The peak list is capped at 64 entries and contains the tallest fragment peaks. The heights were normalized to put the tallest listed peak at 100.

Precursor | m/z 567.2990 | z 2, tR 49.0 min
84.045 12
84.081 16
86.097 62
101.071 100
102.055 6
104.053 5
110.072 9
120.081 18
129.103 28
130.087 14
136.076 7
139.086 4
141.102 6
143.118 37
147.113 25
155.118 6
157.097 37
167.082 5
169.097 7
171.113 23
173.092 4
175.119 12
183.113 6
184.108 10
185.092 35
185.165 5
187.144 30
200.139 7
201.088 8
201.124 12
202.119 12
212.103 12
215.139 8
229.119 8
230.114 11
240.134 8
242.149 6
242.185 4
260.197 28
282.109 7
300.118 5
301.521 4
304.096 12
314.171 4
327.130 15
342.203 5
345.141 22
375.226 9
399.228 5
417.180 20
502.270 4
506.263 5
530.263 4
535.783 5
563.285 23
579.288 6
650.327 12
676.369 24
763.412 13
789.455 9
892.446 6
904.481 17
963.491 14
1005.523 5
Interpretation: [Carbamidomethyl]-ATDILGMDIK, 85%
PTMs: carbamidomethylation on the N-terminus | Molecular formula: C48H84N12O17S | Calculated mass: 1132.5798 Da | Error: +3.2 ppm | Explained intensity: 62% | Cleavages seen: 9 of 9 | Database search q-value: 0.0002 | Source protein: Succinate--CoA ligase [ADP-forming] subunit beta (sucC, A0ABY6IA98) | Position in protein: 72-81 | Taxon: Streptomyces peucetius | Stretches of unproven order: none
Marked peaks: 147.11 [y1]; 260.20 [y2]; 375.23 [y3]; 506.26 [y4]; 563.29 [y5]; 676.37 [y6]; 789.46 [y7]; 904.48 [y8]; 1005.52 [y9]; 230.11 [b2]; 345.14 [b3]; 129.10 [y1-H2O]; 130.09 [y1-NH3]; 242.19 [y2-H2O]; 212.10 [b2-H2O]; 327.13 [b3-H2O]; 101.07 [a1]; 202.12 [a2]; 143.12 [int(LG-CO)]; 171.11 [int(LG)]; 201.12 [int(DI-CO)]; 229.12 [int(DI)]; 304.10 [int(GMD)]; 342.20 [int(DIL)]; 417.18 [int(LGMD)]; 84.08 [imm(K-NH3)]; 86.10 [imm(L/I)]; 104.05 [imm(M)]

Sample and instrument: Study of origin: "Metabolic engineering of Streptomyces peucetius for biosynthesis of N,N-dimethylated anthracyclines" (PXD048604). The sample derives from Streptomyces peucetius subsp. caesius. Peptides were generated by digestion with trypsin. For these measurements the instrument was Q Exactive HF and fragmentation was done by HCD.